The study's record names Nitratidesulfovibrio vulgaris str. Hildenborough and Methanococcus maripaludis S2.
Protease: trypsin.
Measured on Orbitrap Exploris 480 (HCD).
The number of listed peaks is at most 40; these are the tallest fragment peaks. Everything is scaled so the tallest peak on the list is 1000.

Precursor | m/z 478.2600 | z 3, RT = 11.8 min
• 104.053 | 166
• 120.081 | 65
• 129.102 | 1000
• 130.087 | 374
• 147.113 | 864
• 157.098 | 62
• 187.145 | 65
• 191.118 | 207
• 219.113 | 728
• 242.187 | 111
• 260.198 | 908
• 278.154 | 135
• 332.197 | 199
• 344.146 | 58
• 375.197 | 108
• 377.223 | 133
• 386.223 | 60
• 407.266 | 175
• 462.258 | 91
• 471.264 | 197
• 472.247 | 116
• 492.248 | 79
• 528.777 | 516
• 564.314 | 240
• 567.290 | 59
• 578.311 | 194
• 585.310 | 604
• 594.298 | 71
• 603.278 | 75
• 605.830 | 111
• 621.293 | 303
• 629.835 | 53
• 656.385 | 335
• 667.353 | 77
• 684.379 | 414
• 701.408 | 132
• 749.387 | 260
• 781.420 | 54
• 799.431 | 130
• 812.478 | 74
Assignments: 147.113 (y1 +K); 278.154 (y2 +M); 377.223 (y3 +V); 492.248 (y4 +D); 621.293 (y5 +E); 749.387 (y6 +K); 375.197 (y6(2+)); 471.264 (b5); 585.310 (b6 +N); 684.379 (b7 +V); 812.478 (b8 +K); 528.777 (b10(2+) +ED); 578.311 (b11(2+) +V); 129.102 (y1-H2O); 130.087 (y1-NH3); 603.278 (y5-H2O); 667.353 (b7-NH3); 462.258 (b9-H2O(2+)); 656.385 (a7); 344.146 (EDV internal); 104.053 (Imm-M)
Best candidate: GRLGSNVKEDVMK 99%
Modified residues: none | Elemental formula: C59H105N19O20S | Theoretical neutral mass: 1431.7504 Da | Mass error: +5.4 ppm | Backbone bonds with an ion: 8 of 12 | Source protein: Argininosuccinate lyase (argH, O74026) | Measured neutral mass: 1431.758 Da